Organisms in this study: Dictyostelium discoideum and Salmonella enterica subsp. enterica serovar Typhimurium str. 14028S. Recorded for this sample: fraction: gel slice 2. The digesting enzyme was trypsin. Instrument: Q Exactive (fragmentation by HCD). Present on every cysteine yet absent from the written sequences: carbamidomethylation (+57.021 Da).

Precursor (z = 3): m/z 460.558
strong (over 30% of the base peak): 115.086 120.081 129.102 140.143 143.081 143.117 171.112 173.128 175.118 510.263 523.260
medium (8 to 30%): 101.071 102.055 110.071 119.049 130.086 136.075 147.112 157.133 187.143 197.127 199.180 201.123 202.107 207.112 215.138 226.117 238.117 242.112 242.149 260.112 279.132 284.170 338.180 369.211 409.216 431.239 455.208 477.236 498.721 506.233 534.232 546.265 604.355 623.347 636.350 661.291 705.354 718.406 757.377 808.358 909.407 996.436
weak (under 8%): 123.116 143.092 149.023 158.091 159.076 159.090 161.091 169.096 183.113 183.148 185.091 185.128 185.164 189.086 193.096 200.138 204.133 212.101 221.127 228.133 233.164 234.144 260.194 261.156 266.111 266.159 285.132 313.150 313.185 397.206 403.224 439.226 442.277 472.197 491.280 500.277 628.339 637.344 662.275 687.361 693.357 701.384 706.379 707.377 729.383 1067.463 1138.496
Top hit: AAVAASTFDN(+0.98)FHK, probability 99%
Modifications: deamidation on N10
Molecular formula: C62H90N16O20
Intensity explained: 31%
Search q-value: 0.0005
Species: Dictyostelium discoideum
Observed mass: 1378.652 Da
Order taken from the database: none
Peak annotations: immonium H = 110.07; a2 = 115.09; immonium F = 120.08; y1-H2O = 129.10; y1-NH3 = 130.09; b2 = 143.08; y1 = 147.11; b3 = 242.15; y2-H2O = 266.16; y2 = 284.17; b4 = 313.19; y3 = 431.24; y7(2+) = 455.21; y8(2+) = 498.72; y4 = 546.27; y5 = 661.29; y6 = 808.36; y7 = 909.41; y8 = 996.44